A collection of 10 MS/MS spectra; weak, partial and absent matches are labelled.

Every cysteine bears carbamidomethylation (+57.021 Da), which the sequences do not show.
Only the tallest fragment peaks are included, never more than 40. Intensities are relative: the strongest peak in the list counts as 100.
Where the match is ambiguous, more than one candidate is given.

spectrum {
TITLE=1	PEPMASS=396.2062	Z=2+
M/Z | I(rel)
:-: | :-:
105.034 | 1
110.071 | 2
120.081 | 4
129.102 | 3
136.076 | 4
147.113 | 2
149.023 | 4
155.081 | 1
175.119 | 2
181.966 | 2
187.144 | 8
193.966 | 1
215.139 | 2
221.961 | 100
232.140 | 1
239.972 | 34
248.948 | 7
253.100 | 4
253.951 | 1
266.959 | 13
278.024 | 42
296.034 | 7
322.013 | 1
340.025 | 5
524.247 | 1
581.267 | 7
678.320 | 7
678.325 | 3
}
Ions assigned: imm Y at 136.076, y1 at 175.119, y2 at 232.140, y4 at 524.247, y5 at 581.267, y6 at 678.320
Rank 1: IPGYEGR 90%
Calculated mass: 790.3974 Da
Share of listed intensity explained: 8%
Bonds covered: 5 of 6
Observed mass: 790.398 Da

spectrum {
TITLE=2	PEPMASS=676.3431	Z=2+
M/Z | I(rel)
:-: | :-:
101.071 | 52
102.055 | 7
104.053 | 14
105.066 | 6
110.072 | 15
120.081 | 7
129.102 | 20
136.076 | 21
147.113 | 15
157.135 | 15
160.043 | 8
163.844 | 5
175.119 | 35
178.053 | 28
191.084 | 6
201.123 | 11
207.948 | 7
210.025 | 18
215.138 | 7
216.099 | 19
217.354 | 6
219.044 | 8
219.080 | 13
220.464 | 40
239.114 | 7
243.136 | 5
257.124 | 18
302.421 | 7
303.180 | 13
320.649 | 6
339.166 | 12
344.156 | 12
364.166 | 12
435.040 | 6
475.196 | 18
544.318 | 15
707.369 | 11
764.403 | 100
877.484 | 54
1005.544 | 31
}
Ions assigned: imm Q at 101.071, imm M at 104.053, imm Y at 136.076, y1 at 175.119, a2 at 191.084, SQ internal at 216.099, b2 at 219.080, QQ internal at 257.124, y2 at 303.180, SQQ internal at 344.156, b4 at 475.196, y4 at 544.318, y6 at 764.403, y7 at 877.484, y8 at 1005.544
Rank 1: MSQQIGYQLQR 99%
Calculated mass: 1350.6714 Da
Share of listed intensity explained: 59%
Bonds covered: 7 of 10
Observed mass: 1350.672 Da

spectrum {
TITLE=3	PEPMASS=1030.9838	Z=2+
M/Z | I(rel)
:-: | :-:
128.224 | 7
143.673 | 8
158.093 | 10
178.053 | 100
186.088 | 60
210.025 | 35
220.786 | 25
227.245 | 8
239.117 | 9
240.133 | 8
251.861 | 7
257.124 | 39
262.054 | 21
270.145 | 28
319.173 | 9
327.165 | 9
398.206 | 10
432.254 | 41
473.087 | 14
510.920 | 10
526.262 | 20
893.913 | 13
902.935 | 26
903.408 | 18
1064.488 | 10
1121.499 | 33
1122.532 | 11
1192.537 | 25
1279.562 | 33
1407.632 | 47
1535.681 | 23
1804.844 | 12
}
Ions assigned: a2 at 158.093, b2 at 186.088, b3-H2O at 239.117, AAP internal at 240.133, b3 at 257.124, PAT internal at 270.145, y3 at 319.173, PATG internal at 327.165, y4 at 432.254, b6 at 526.262, y22-H2O²⁺ at 893.913, y22²⁺ at 902.935, y12 at 1064.488, y13 at 1121.499, y14 at 1192.537, y15 at 1279.562, y17 at 1407.632, y19 at 1535.681, y22 at 1804.844
Rank 1: NAAPATGAGASAGGGSASASDLGSR 90%
Calculated mass: 2059.9519 Da
Share of listed intensity explained: 62%
Bonds covered: 10 of 24
Observed mass: 2059.953 Da

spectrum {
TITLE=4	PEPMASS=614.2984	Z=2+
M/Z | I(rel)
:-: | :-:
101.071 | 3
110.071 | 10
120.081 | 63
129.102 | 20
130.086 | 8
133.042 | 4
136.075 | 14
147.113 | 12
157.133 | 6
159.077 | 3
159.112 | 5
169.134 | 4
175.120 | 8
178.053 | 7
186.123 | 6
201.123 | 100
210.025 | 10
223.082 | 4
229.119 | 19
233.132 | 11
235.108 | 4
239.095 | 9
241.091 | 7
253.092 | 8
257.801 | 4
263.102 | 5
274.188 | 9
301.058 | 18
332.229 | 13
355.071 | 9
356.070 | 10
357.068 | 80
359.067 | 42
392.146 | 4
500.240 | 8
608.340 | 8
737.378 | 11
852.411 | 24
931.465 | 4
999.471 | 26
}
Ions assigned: imm F at 120.081, y1-H2O at 129.102, y1-NH3 at 130.086, y1 at 147.113, GK internal at 186.123, a2 at 201.123, b2 at 229.119, FD-CO internal at 235.108, FD internal at 263.102, y3 at 332.229, FDE internal at 392.146, y8²⁺ at 500.240, y5 at 608.340, y6 at 737.378, y7 at 852.411, y8 at 999.471
Rank 1: DLFDEFEGKK 99%
Calculated mass: 1226.5819 Da
Share of listed intensity explained: 54%
Bonds covered: 6 of 9
Observed mass: 1226.582 Da

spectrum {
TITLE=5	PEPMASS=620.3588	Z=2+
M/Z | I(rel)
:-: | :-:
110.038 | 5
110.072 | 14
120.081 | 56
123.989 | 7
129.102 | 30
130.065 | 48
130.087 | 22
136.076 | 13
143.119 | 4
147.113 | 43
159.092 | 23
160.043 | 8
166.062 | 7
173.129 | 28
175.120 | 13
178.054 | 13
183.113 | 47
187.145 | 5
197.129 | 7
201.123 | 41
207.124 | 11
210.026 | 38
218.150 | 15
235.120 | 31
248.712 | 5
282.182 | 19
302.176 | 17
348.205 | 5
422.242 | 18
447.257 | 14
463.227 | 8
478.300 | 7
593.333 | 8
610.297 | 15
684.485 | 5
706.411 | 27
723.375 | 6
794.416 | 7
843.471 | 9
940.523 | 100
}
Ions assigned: imm H at 110.072, imm F at 120.081, y1-H2O at 129.102, y1-NH3 at 130.087, y1 at 147.113, a2 at 173.129, b2-H2O at 183.113, VP internal at 197.129, b2 at 201.123, PH-CO internal at 207.124, y2 at 218.150, PH internal at 235.120, b3-H2O at 282.182, PHI internal at 348.205, y7²⁺ at 422.242, PHID internal at 463.227, y4 at 478.300, y5 at 593.333, PHIDF internal at 610.297, y6 at 706.411, y7 at 843.471, y8 at 940.523
Rank 1: VTVPHIDFLAK 99%
Calculated mass: 1238.7023 Da
Share of listed intensity explained: 70%
Bonds covered: 8 of 10
Observed mass: 1238.703 Da

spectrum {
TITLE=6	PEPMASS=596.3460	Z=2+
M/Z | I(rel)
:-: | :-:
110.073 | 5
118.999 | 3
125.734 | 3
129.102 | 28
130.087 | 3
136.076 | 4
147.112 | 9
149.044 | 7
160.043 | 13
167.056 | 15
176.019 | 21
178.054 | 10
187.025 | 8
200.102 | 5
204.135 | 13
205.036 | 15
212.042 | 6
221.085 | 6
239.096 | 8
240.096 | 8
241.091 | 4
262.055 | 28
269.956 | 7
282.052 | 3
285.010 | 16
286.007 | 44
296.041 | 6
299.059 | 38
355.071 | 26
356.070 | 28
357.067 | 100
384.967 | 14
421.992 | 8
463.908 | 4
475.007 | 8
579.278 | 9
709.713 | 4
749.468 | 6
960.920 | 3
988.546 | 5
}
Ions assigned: imm H at 110.073, y1-H2O at 129.102, y1-NH3 at 130.087, y1 at 147.112, y2 at 204.135, y7 at 749.468, b9 at 988.546
Rank 1: KDQAPHVLVGK 90%
Calculated mass: 1190.6772 Da
Share of listed intensity explained: 13%
Bonds covered: 3 of 10
Observed mass: 1190.677 Da

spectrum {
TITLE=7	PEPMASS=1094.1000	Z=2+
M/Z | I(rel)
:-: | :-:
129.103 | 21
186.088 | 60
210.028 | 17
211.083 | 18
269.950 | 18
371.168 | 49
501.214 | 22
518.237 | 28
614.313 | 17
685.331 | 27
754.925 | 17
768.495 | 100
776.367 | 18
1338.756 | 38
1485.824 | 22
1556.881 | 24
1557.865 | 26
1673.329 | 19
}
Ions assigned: y1-H2O at 129.103, b2 at 186.088, b4 at 371.168, b5-NH3 at 501.214, b5 at 518.237, b7-NH3 at 685.331, y7 at 768.495, y13 at 1338.756, y14 at 1485.824, y15 at 1556.881
Rank 1: NAGQFLAFQGDAAKPQAVLLK 90%
Calculated mass: 2186.1848 Da
Share of listed intensity explained: 72%
Bonds covered: 7 of 20
Observed mass: 2186.185 Da

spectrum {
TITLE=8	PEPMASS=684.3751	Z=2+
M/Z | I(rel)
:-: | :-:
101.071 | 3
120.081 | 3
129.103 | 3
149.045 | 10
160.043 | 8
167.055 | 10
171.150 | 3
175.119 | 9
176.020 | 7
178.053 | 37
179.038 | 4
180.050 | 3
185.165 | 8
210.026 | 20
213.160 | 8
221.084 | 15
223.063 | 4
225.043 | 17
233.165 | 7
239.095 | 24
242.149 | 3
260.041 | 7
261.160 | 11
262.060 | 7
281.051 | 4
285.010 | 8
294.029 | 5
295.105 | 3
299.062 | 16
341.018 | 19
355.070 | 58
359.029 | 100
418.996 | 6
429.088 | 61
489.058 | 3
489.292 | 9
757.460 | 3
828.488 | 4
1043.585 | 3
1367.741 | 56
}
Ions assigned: imm Q at 101.071, imm F at 120.081, y1 at 175.119, a2 at 233.165, b2 at 261.160, y4 at 489.292, p at 1367.741
Rank 1: IFIQYVDTGRR 90%
Calculated mass: 1366.7357 Da
Share of listed intensity explained: 17%
Bonds covered: 3 of 10
Observed mass: 1366.736 Da

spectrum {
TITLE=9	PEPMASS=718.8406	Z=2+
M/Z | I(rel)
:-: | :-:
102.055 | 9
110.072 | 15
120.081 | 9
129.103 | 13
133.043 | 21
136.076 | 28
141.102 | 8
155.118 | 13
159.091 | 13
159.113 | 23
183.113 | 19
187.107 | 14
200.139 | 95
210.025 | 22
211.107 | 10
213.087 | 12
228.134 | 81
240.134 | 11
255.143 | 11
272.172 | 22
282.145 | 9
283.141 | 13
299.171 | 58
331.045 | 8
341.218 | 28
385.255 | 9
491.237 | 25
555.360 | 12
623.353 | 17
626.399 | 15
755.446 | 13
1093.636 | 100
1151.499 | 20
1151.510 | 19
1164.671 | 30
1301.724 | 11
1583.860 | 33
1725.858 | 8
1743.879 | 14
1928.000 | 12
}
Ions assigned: imm E at 102.055, imm F at 120.081, y1-H2O at 129.103, a2 at 159.113, b2 at 187.107, y11 at 1151.499
Rank 1: VSVPDMDAAEAFGK 60%
Observed mass: 1435.667 Da

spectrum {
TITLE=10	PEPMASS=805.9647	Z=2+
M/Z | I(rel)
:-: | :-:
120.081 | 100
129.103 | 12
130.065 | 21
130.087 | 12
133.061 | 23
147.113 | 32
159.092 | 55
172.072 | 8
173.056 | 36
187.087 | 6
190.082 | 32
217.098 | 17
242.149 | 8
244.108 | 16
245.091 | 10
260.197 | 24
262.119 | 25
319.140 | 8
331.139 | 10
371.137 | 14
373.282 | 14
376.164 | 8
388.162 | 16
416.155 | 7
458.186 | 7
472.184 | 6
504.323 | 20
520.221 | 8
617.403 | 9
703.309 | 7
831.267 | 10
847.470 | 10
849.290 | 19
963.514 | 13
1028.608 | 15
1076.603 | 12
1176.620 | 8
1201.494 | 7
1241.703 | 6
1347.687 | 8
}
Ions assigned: b2 at 242.149, y9 at 1028.608, y11 at 1241.703
Rank 1: LQQNVEALLADLKR 60%
Observed mass: 1609.915 Da

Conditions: Peptides were generated by digestion with trypsin. Run on Orbitrap Fusion. The peak lists were processed by MaxQuant, which moves fragments of known charge to their 1+ m/z.